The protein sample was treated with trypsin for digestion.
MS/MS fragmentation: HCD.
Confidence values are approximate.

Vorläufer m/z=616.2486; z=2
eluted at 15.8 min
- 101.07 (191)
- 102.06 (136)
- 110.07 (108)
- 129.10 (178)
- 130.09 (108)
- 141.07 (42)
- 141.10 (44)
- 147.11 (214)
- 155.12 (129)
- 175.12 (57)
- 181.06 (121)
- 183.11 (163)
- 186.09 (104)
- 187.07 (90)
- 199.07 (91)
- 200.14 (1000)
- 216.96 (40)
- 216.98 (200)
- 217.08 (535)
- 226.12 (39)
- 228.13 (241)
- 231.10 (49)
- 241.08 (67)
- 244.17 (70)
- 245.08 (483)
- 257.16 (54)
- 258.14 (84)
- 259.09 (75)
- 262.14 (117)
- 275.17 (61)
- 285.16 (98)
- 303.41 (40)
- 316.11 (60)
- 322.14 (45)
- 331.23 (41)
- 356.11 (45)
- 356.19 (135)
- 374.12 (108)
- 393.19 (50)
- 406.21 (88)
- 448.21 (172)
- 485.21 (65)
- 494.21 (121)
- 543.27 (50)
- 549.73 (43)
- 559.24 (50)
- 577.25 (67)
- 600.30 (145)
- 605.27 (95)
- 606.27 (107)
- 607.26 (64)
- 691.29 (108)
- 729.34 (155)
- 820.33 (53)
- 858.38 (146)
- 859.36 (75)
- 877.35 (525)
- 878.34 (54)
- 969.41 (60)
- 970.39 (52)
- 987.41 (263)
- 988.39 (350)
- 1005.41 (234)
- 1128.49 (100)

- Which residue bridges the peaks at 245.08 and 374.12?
  The gap amounts to 129.04; the matching residue is glutamate (E) at residue mass 129.04.

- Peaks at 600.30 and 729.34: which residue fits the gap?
  The match is glutamate (E): gap 129.04, residue mass 129.04.

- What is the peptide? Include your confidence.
  DEEEEGHMQK
Reliability: 0.99

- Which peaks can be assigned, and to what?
  147.11 -> y1 | 275.17 -> y2 | 406.21 -> y3 | 543.27 -> y4 | 600.30 -> y5 | 729.34 -> y6 | 858.38 -> y7 | 987.41 -> y8 | 494.21 -> y8^2 | 245.08 -> b2 | 374.12 -> b3 | 129.10 -> y1-H2O | 130.09 -> y1-NH3 | 257.16 -> y2-H2O | 258.14 -> y2-NH3 | 969.41 -> y8-H2O | 970.39 -> y8-NH3 | 485.21 -> y8-H2O^2 | 549.73 -> y9-H2O^2 | 356.11 -> b3-H2O | 217.08 -> a2 | 316.11 -> EEG internal | 101.07 -> Q immonium | 102.06 -> E immonium | 110.07 -> H immonium

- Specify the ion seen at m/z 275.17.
  The peak at m/z 275.17 belongs to y2, i.e. the last 2 residues (QK), charge 1+.